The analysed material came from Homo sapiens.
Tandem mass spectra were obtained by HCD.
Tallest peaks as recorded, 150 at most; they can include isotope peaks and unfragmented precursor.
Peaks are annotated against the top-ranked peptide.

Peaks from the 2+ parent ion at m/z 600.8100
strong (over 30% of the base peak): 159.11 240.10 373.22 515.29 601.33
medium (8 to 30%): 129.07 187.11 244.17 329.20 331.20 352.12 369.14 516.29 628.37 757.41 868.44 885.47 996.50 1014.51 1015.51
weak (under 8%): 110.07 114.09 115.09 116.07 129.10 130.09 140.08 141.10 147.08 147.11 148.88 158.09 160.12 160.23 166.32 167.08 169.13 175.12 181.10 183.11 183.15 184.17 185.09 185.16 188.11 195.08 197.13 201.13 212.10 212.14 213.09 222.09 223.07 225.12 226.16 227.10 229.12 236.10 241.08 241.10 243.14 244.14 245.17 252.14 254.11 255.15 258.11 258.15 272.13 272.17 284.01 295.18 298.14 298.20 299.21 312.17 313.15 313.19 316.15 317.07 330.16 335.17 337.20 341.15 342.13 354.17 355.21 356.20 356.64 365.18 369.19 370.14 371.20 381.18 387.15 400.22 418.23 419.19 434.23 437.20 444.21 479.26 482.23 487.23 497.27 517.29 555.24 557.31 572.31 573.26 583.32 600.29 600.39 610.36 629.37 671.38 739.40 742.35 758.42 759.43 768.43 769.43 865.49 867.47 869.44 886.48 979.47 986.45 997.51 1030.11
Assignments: 147.11 [y1 +K], 244.17 [y2 +P], 331.20 [y3 +S], 418.23 [y4 +S], 515.29 [y5 +P], 258.15 [y5++], 628.37 [y6 +L], 757.41 [y7 +E], 885.47 [y8 +Q], 1014.51 [y9 +E], 187.11 [b2 +SV], 316.15 [b3 +E], 444.21 [b4 +Q], 573.26 [b5 +E], 129.10 [y1-H2O], 130.09 [y1-NH3], 226.16 [y2-H2O], 313.19 [y3-H2O], 400.22 [y4-H2O], 497.27 [y5-H2O], 610.36 [y6-H2O], 739.40 [y7-H2O], 867.47 [y8-H2O], 868.44 [y8-NH3], 434.23 [y8-H2O++], 996.50 [y9-H2O], 298.14 [b3-H2O], 555.24 [b5-H2O], 159.11 [a2], 167.08 [internal-PS-H2O], 185.09 [internal-PS], 201.13 [internal-VE-CO], 225.12 [internal-EL-H2O], 229.12 [internal-VE], 240.10 [internal-EQ-H2O], 243.14 [internal-EL], 254.11 [internal-PSS-H2O], 258.11 [internal-EQ], 272.13 [internal-PSS], 371.20 [internal-QEL], 160.12 [a2 iso1], 188.11 [b2 iso1], 241.10 [internal-EQ-H2O iso1], 245.17 [y2 iso1], 516.29 [y5 iso1], 517.29 [y5 iso2], 629.37 [y6 iso1], 758.42 [y7 iso1], 759.43 [y7 iso2], 869.44 [y8-NH3 iso1], 886.48 [y8 iso1], 997.51 [y9-H2O iso1], 1015.51 [y9 iso1]
Assignment: SVEQELPSSPK
Probability correct: 99%
Formula: C51H85N13O20; Theoretical neutral mass: 1199.6034 Da; Error: +1.7 ppm; Cleavages seen: 9 of 10; Protein match: Centrosomal protein of 76 kDa (CEP76, Q8TAP6); Location: 75-85; Observed mass: 1199.605 Da; Order not fixed by the main ion series: S1-V2